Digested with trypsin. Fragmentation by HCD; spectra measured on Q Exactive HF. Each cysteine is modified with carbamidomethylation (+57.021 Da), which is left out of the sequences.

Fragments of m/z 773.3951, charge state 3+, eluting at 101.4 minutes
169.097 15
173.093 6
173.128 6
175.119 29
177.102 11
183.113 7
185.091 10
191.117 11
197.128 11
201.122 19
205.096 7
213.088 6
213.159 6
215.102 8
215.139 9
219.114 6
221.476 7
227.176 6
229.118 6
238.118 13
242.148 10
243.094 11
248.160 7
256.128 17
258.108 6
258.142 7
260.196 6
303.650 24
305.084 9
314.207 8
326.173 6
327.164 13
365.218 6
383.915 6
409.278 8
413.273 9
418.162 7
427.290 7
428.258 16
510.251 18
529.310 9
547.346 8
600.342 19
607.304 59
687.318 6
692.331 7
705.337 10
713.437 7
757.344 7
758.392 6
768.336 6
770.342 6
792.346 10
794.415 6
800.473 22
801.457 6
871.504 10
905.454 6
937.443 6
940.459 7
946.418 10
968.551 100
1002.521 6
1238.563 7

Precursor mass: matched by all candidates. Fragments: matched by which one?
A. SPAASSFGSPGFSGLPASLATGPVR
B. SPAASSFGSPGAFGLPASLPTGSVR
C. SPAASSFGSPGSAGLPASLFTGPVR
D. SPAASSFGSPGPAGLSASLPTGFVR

Candidate A.

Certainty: high
Ion assignments: 175.119 -> y1; 185.091 -> b2; 238.118 -> b3-H2O; 256.128 -> b3; 258.142 -> internal SGL; 327.164 -> b4; 428.258 -> y4; 529.310 -> y5; 600.342 -> y6; 687.318 -> b8-H2O; 713.437 -> y7; 792.346 -> b9; 800.473 -> y8; 871.504 -> y9; 946.418 -> b11; 968.551 -> y10